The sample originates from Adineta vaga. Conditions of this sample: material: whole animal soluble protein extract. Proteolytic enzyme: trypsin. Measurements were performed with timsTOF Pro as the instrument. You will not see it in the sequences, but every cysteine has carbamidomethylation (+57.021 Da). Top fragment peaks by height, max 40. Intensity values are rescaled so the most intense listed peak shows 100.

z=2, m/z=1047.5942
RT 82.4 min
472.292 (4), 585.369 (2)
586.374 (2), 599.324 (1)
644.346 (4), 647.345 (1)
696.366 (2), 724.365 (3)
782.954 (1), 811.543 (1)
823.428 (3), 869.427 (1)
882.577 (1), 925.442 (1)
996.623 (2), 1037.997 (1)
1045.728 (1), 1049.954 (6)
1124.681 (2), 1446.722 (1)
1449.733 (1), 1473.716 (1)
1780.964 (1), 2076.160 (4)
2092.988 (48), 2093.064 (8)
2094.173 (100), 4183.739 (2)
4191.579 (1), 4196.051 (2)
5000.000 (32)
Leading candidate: LSITDGHVFQNALILPSLR - 90%
Calculated mass: 2093.1633 Da
Precursor error: +5.0 ppm
Bond coverage: 10 of 18
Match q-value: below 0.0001
Residues the ladder does not order: L1-I3, T4-D5, G6-H7, P16-R19
Annotated peaks: [(472.292, "y4"), (585.369, "y5"), (811.543, "y7"), (882.577, "y8"), (996.623, "y9"), (1124.681, "y10"), (782.954, "y14++"), (1780.964, "y16"), (724.365, "b7"), (823.428, "b8"), (696.366, "a7"), (2094.173, "precursor")]